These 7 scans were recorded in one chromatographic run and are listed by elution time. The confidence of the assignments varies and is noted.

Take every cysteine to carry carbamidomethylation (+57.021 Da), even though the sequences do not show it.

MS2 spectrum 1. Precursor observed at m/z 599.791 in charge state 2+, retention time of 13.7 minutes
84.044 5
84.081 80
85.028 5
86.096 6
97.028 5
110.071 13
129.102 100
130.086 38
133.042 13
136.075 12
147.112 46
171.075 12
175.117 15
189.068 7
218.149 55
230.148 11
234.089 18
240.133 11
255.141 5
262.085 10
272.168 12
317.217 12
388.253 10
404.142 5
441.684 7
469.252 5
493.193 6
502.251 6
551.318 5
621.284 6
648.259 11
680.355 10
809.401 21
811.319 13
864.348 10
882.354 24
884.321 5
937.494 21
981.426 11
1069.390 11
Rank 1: no reliable match
Neutral mass: 1197.567 Da

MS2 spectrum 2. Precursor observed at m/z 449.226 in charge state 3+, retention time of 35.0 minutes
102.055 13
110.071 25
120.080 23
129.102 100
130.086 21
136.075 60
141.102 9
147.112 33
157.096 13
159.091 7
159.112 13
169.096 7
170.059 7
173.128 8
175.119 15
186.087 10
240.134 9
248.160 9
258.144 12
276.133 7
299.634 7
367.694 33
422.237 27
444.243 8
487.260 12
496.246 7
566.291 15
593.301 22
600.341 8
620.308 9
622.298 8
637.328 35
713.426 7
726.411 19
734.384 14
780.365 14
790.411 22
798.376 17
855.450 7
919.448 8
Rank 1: unknown
Neutral mass: 1344.656 Da

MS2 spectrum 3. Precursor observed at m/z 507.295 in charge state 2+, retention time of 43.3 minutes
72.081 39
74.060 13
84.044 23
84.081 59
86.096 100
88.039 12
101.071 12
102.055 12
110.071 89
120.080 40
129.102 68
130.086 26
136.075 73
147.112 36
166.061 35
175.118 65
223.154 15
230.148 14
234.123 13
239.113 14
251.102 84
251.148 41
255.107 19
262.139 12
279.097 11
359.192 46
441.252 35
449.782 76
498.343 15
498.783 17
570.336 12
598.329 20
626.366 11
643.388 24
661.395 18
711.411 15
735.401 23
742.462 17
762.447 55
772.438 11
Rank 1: unknown
Neutral mass: 1012.575 Da

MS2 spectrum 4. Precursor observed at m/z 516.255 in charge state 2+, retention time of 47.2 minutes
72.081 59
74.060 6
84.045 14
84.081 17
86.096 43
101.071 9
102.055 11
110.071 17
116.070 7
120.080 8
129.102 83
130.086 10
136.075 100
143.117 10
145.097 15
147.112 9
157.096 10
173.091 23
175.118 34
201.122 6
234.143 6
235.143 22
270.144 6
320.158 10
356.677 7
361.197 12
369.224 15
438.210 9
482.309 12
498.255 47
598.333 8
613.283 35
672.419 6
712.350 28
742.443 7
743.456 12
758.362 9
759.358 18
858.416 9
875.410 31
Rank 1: not identified
Neutral mass: 1030.495 Da

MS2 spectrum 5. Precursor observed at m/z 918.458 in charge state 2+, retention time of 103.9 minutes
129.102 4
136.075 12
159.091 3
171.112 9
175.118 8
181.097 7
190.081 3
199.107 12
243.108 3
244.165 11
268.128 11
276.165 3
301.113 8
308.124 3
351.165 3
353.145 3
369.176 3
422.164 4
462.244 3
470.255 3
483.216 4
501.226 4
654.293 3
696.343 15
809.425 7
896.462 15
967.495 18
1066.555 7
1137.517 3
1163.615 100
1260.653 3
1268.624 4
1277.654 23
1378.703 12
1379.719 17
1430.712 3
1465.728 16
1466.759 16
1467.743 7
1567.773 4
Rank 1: unknown
Neutral mass: 1834.901 Da
Seems to contain ions of: GNPTSTNPVASIYAWTR, 2+, precursor 917.96. Ions: y1 175.118, y2 276.165, y3 462.244, y5 696.343, y6 809.425, y7 896.462, y8 967.495, y10 1163.615, y12 1378.703

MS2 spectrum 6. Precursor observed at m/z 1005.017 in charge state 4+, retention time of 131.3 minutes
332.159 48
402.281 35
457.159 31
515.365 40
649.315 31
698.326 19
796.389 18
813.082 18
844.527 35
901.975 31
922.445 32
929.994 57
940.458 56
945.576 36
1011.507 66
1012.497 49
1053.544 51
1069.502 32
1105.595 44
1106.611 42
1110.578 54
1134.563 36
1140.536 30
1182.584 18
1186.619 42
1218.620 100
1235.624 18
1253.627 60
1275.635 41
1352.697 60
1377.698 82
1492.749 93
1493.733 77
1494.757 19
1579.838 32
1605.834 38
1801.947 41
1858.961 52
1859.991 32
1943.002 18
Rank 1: unassigned
Neutral mass: 4016.039 Da

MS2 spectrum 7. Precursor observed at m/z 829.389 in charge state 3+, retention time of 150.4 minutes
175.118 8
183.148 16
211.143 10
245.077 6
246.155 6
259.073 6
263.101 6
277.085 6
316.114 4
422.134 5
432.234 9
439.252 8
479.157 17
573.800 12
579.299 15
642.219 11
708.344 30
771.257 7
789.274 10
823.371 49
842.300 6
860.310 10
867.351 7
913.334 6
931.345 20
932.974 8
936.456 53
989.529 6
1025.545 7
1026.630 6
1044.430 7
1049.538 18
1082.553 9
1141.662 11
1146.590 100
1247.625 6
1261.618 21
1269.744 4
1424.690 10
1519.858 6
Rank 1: no reliable match
Neutral mass: 2485.145 Da

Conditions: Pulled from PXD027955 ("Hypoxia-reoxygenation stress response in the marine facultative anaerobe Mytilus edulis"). The sample was taken from Mytilus edulis. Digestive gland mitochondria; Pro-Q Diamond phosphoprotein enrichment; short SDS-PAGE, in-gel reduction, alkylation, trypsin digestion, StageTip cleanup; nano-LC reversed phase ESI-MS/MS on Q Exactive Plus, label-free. The sample: material: digestive gland mitochondria; extract: phosphoprotein enrichment; treatment: normoxic control. The digest was prepared with trypsin.